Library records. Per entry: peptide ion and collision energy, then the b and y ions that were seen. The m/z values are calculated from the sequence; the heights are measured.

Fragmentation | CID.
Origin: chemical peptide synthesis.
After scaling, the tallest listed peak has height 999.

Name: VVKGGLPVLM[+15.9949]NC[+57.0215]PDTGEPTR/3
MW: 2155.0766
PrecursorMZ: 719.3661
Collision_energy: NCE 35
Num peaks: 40
221.145 5 b(5)++
276.167 83 y(2)
280.145 18 y(5)++
326.213 34 b(7)++
327.239 28 b(3)
373.219 402 y(3)
384.261 37 b(4)
388.183 21 y(7)++
432.289 77 b(9)++
436.709 436 y(8)++
441.282 71 b(5)
502.262 110 y(4)
505.807 75 b(10)++
516.724 228 y(9)++
554.366 449 b(6)
559.283 159 y(5)
562.828 103 b(11)++
573.746 242 y(10)++
642.844 603 b(12)++
647.264 330 y(11)++
651.419 43 b(7)
660.331 126 y(6)
691.370 187 b(13)++
703.806 397 y(12)++
748.884 86 b(14)++
750.487 160 b(8)
775.358 69 y(7)
799.407 46 b(15)++
801.866 781 y(14)++
858.408 59 y(15)++
863.571 200 b(9)
872.411 999 y(8)
915.430 162 y(17)++
979.477 294 y(18)++
1010.607 63 b(10)
1032.442 108 y(9)
1124.650 67 b(11)
1146.484 149 y(10)
1284.680 45 b(12)
1293.520 133 y(11)

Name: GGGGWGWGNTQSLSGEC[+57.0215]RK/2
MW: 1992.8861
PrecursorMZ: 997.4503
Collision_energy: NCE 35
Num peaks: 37
303.214 30 y(2)
415.172 72 b(5)
463.245 224 y(3)
472.194 70 b(6)
583.285 24 y(10)++
592.287 40 y(4)
640.307 218 y(11)++
649.309 336 y(5)
658.273 128 b(7)
668.817 52 y(12)++
715.295 61 b(8)
736.341 696 y(6)
761.857 277 y(13)++
790.368 674 y(14)++
829.338 91 b(9)
849.425 296 y(7)
883.407 295 y(15)++
924.398 255 b(18)++
930.385 166 b(10)
936.457 713 y(8)
968.940 74 y(18)++
1058.444 77 b(11)
1064.515 320 y(9)
1145.476 43 b(12)
1165.563 345 y(10)
1258.560 81 b(13)
1279.606 230 y(11)
1336.627 999 y(12)
1345.592 63 b(14)
1402.613 12 b(15)
1522.707 128 y(13)
1531.656 74 b(16)
1579.728 241 y(14)
1691.687 29 b(17)
1765.807 8 y(15)
1822.829 1 y(16)
1847.788 10 b(18)

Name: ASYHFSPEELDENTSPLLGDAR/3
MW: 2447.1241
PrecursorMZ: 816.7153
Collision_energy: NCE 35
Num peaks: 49
246.156 77 y(2)
266.148 43 y(5)++
322.140 4 b(3)
347.153 34 b(6)++
361.183 39 y(3)
371.216 66 y(7)++
395.680 38 b(7)++
418.204 247 y(4)
459.199 96 b(4)
460.201 104 b(8)++
465.256 92 y(9)++
522.278 133 y(10)++
524.722 45 b(9)++
531.289 243 y(5)
581.264 108 b(10)++
586.799 45 y(11)++
606.267 376 b(5)
638.778 299 b(11)++
644.312 133 y(12)++
644.373 133 y(6)
693.299 261 b(6)
703.299 999 b(12)++
741.425 884 y(7)
760.320 492 b(13)++
765.376 253 y(14)++
790.352 250 b(7)
828.457 432 y(8)
854.360 441 b(15)++
878.423 97 y(16)++
902.887 141 b(16)++
919.394 189 b(8)
921.939 129 y(17)++
929.505 218 y(9)
959.429 290 b(17)++
995.474 63 y(18)++
1015.971 299 b(18)++
1043.548 204 y(10)
1044.481 196 b(19)++
1048.437 213 b(9)
1137.513 126 b(21)++
1145.535 86 y(20)++
1161.521 189 b(10)
1172.591 67 y(11)
1189.051 228 y(21)++
1276.548 103 b(11)
1287.618 15 y(12)
1405.591 82 b(12)
1519.634 22 b(13)
1707.713 26 b(15)

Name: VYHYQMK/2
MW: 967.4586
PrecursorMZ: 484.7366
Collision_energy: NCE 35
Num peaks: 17
147.113 18 y(1)
263.139 67 b(2)
278.153 22 y(2)
282.134 2 b(4)++
285.141 13 y(4)++
346.164 3 b(5)++
353.671 999 y(5)++
400.198 194 b(3)
406.212 38 y(3)
411.684 12 b(6)++
435.202 337 y(6)++
563.261 21 b(4)
569.275 291 y(4)
691.320 49 b(5)
706.334 582 y(5)
822.360 84 b(6)
869.397 45 y(6)

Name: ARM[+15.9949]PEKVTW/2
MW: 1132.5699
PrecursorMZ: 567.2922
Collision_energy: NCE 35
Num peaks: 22
205.097 392 y(1)
228.146 59 b(2)
267.158 10 y(4)++
301.142 32 b(5)++
306.145 607 y(2)
331.679 45 y(5)++
365.189 70 b(6)++
375.181 144 b(3)
380.205 67 y(6)++
414.723 340 b(7)++
453.723 28 y(7)++
465.247 999 b(8)++
472.234 16 b(4)
531.774 76 y(8)++
533.308 69 y(4)
601.276 195 b(5)
662.351 11 y(5)
729.371 245 b(6)
759.404 87 y(6)
828.440 673 b(7)
906.439 36 y(7)
929.487 93 b(8)

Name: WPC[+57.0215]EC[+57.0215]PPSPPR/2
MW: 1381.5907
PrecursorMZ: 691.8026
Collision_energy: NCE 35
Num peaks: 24
272.172 21 y(2)
277.158 10 y(5)++
284.139 36 b(2)
325.685 23 y(6)++
369.224 397 y(3)
405.700 31 y(7)++
444.170 57 b(3)
456.257 37 y(4)
470.221 6 y(8)++
550.237 112 y(9)++
553.309 140 y(5)
573.213 173 b(4)
598.763 811 y(10)++
650.362 999 y(6)
733.243 134 b(5)
810.393 365 y(7)
830.296 19 b(6)
927.349 7 b(7)
939.435 250 y(8)
1014.381 120 b(8)
1099.466 285 y(9)
1111.434 8 b(9)
1196.519 136 y(10)
1208.486 13 b(10)

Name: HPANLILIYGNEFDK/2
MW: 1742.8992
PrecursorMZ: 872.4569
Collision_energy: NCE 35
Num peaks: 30
262.140 18 y(2)
306.156 5 b(3)
380.229 2 b(7)++
409.208 65 y(3)
420.199 11 b(4)
493.235 7 y(8)++
533.283 56 b(5)
538.251 43 y(4)
606.319 31 y(10)++
646.367 103 b(6)
652.294 71 y(5)
668.356 10 b(12)++
709.315 291 y(6)
741.891 103 b(13)++
755.401 11 y(13)++
759.451 158 b(7)
799.404 29 b(14)++
985.463 219 y(8)
1035.599 118 b(9)
1092.620 49 b(10)
1098.547 308 y(9)
1206.663 9 b(11)
1211.631 148 y(10)
1324.715 33 y(11)
1335.706 46 b(12)
1438.758 219 y(12)
1482.774 34 b(13)
1509.795 999 y(13)
1597.801 117 b(14)
1606.848 93 y(14)

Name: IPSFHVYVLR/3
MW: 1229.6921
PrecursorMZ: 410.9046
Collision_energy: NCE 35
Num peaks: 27
175.119 8 y(1)
194.139 1 y(3)++
211.144 41 b(2)
275.671 5 y(4)++
288.203 8 y(2)
291.655 19 b(5)++
298.176 10 b(3)
325.205 43 y(5)++
341.190 36 b(6)++
387.271 41 y(3)
393.735 34 y(6)++
422.721 6 b(7)++
445.245 1 b(4)
467.269 16 y(7)++
472.255 3 b(8)++
510.785 250 y(8)++
528.797 1 b(9)++
550.335 138 y(4)
559.311 999 y(9)++
582.303 45 b(5)
649.403 22 y(5)
681.372 4 b(6)
786.462 7 y(6)
844.435 1 b(7)
933.531 1 y(7)
943.504 2 b(8)
1020.562 1 y(8)

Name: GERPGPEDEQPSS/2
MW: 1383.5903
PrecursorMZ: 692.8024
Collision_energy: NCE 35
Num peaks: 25
290.135 308 y(3)
343.172 122 b(3)
362.175 1 b(7)++
418.193 24 y(4)
440.225 3 b(4)
484.209 5 b(9)++
497.247 14 b(5)
547.236 19 y(5)
548.239 57 b(10)++
594.299 2 b(6)
596.765 96 b(11)++
599.770 76 y(11)++
640.281 407 b(12)++
662.263 15 y(6)
664.292 1 y(12)++
723.342 41 b(7)
838.369 58 b(8)
888.358 11 y(8)
945.380 5 y(9)
967.412 90 b(9)
1042.432 218 y(10)
1095.470 999 b(10)
1192.523 1 b(11)
1198.533 7 y(11)
1279.555 1 b(12)

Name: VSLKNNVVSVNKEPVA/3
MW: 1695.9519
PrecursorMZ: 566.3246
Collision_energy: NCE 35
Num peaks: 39
187.108 66 b(2)
189.123 12 y(2)
272.160 2 y(5)++
286.176 146 y(3)
300.192 6 b(3)
328.690 34 b(6)++
329.182 16 y(6)++
378.224 438 b(7)++
378.716 205 y(7)++
415.219 48 y(4)
422.232 179 y(8)++
427.758 767 b(8)++
428.287 767 b(4)
471.766 578 y(9)++
520.809 71 b(10)++
521.301 227 y(10)++
542.330 19 b(5)
543.314 95 y(5)
577.830 45 b(11)++
578.322 40 y(11)++
635.344 6 y(12)++
641.878 70 b(12)++
656.373 129 b(6)
657.357 575 y(6)
699.391 18 y(13)++
706.399 965 b(13)++
754.925 505 b(14)++
755.441 999 b(7)
756.425 395 y(7)
799.449 12 y(15)++
804.459 774 b(15)++
843.457 661 y(8)
854.509 206 b(8)
941.541 35 b(9)
942.525 204 y(9)
1040.610 7 b(10)
1041.594 5 y(10)
1154.653 2 b(11)
1155.637 1 y(11)

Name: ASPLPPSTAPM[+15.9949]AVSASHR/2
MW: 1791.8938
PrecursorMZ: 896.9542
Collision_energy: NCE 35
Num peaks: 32
256.129 2 b(3)
369.213 13 b(4)
399.210 7 y(3)
466.266 8 b(5)
470.247 2 y(4)
557.279 28 y(5)
563.319 2 b(6)
572.282 2 y(11)++
650.351 4 b(7)
656.347 15 y(6)
664.325 14 y(13)++
712.851 999 y(14)++
727.385 14 y(7)
751.398 22 b(8)
769.393 6 y(15)++
809.898 12 b(17)++
817.920 202 y(16)++
822.436 32 b(9)
861.436 50 y(17)++
971.473 70 y(9)
1042.510 24 y(10)
1066.524 6 b(11)
1137.561 6 b(12)
1143.557 34 y(11)
1230.590 7 y(12)
1236.629 18 b(13)
1323.661 5 b(14)
1327.642 42 y(13)
1394.698 8 b(15)
1424.695 174 y(14)
1537.779 1 y(15)
1618.789 8 b(17)

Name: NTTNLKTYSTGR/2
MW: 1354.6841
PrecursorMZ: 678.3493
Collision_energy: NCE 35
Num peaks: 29
216.098 107 b(2)
232.140 26 y(2)
317.146 25 b(3)
333.188 54 y(3)
387.211 10 b(7)++
406.717 26 y(7)++
420.220 234 y(4)
431.188 69 b(4)
463.259 42 y(8)++
512.259 27 b(9)++
520.280 160 y(9)++
544.273 291 b(5)
562.783 98 b(10)++
570.804 656 y(10)++
583.283 430 y(5)
591.293 9 b(11)++
621.328 316 y(11)++
672.367 3 b(6)
684.331 938 y(6)
773.415 113 b(7)
812.426 999 y(7)
925.510 362 y(8)
936.479 51 b(8)
1023.511 64 b(9)
1039.553 342 y(9)
1124.558 38 b(10)
1140.601 205 y(10)
1181.580 14 b(11)
1241.648 1 y(11)